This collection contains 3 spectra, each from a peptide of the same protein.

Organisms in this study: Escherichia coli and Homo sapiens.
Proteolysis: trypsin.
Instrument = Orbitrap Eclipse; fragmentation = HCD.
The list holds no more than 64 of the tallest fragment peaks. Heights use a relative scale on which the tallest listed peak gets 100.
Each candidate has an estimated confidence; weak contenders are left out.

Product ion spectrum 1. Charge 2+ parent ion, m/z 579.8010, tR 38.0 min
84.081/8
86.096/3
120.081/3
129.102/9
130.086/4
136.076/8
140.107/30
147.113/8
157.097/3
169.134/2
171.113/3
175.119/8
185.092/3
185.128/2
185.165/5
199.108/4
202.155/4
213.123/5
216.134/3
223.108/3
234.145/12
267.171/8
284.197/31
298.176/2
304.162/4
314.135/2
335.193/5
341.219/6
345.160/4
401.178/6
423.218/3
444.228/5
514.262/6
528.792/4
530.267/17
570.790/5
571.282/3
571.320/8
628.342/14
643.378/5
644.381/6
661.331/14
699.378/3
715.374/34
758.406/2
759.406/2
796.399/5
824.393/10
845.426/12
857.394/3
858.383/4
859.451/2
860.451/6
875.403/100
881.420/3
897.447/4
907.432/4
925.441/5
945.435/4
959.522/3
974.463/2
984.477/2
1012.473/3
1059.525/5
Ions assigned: 175.119 [y1] | 304.162 [y2] | 571.320 [y5] | 628.342 [y6] | 715.374 [y7] | 875.403 [y8] | 1059.525 [y9] | 530.267 [y9^2] | 284.197 [b2] | 444.228 [b3] | 984.477 [b9] | 857.394 [y8-H2O] | 858.383 [y8-NH3] | 267.171 [b2-NH3] | 570.790 [p-H2O^2] | 571.282 [p-NH3^2] | 171.113 [internal GL] | 345.160 [internal K[+56.0262]C[+57.0215]] | 86.096 [Imm-L/I]
Possible identities:
1) VK[+56.0262]C[+57.0215]SGPGLER (0.90)

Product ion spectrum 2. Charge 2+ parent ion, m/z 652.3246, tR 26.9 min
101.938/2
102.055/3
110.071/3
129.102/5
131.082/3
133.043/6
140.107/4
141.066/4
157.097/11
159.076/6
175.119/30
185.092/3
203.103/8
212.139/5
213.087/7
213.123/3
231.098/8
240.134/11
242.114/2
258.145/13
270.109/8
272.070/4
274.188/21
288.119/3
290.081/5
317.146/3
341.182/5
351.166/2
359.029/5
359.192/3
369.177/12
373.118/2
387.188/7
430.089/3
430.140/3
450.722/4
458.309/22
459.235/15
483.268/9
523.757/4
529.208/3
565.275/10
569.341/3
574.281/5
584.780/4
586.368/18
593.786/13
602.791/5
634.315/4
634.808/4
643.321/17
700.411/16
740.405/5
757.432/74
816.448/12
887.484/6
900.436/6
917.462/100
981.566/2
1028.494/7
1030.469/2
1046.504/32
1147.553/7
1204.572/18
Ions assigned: 175.119 [y1] | 274.188 [y2] | 458.309 [y3] | 586.368 [y4] | 700.411 [y5] | 757.432 [y6] | 917.462 [y7] | 459.235 [y7^2] | 1046.504 [y8] | 523.757 [y8^2] | 1147.553 [y9] | 574.281 [y9^2] | 1204.572 [y10] | 602.791 [y10^2] | 157.097 [b2] | 258.145 [b3] | 387.188 [b4] | 1030.469 [b9] | 565.275 [b10^2] | 569.341 [y4-NH3] | 740.405 [y6-NH3] | 900.436 [y7-NH3] | 450.722 [y7-NH3^2] | 1028.494 [y8-H2O] | 593.786 [y10-H2O^2] | 240.134 [b3-H2O] | 369.177 [b4-H2O] | 529.208 [b5-H2O] | 129.102 [a2] | 359.192 [a4] | 643.321 [p-H2O^2] | 131.082 [internal GT-CO] | 141.066 [internal GT-H2O] | 159.076 [internal GT] | 203.103 [internal TE-CO] | 213.087 [internal TE-H2O] | 231.098 [internal TE] | 270.109 [internal GTE-H2O] | 272.070 [internal EC[+57.0215]-H2O] | 288.119 [internal GTE] | 290.081 [internal EC[+57.0215]] | 102.055 [Imm-E] | 133.043 [Imm-C(cam)]
Possible identities:
1) VGTEC[+57.0215]GNQK[+56.0262]VR (0.90)

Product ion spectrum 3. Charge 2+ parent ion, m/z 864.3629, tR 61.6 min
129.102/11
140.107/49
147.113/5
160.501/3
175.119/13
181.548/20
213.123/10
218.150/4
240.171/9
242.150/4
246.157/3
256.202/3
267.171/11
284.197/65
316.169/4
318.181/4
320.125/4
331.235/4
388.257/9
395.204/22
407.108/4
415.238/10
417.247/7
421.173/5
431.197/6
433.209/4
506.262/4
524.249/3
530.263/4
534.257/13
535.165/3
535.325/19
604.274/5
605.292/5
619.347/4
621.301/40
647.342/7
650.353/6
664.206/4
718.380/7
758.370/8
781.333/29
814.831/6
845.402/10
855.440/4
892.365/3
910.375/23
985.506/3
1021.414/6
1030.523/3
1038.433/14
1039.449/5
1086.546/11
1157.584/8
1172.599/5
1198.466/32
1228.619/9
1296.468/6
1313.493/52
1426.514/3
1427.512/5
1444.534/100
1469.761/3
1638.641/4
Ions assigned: 175.119 [y1] | 395.204 [y3] | 524.249 [y4] | 621.301 [y5] | 781.333 [y6] | 910.375 [y7] | 1038.433 [y8] | 1198.466 [y9] | 1313.493 [y10] | 1444.534 [y11] | 814.831 [y12^2] | 284.197 [b2] | 415.238 [b3] | 530.263 [b4] | 604.274 [y5-NH3] | 892.365 [y7-H2O] | 1021.414 [y8-NH3] | 1296.468 [y10-NH3] | 1426.514 [y11-H2O] | 1427.512 [y11-NH3] | 267.171 [b2-NH3] | 256.202 [a2] | 316.169 [internal K[+56.0262]M] | 407.108 [internal MDC[+57.0215]] | 431.197 [internal K[+56.0262]MD] | 535.165 [internal MDC[+57.0215]Q]
Possible identities:
1) VK[+56.0262]MDC[+57.0215]QEC[+57.0215]PEGYR (0.90)

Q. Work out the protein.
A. Filamin-A (FLNA, P21333, Homo sapiens).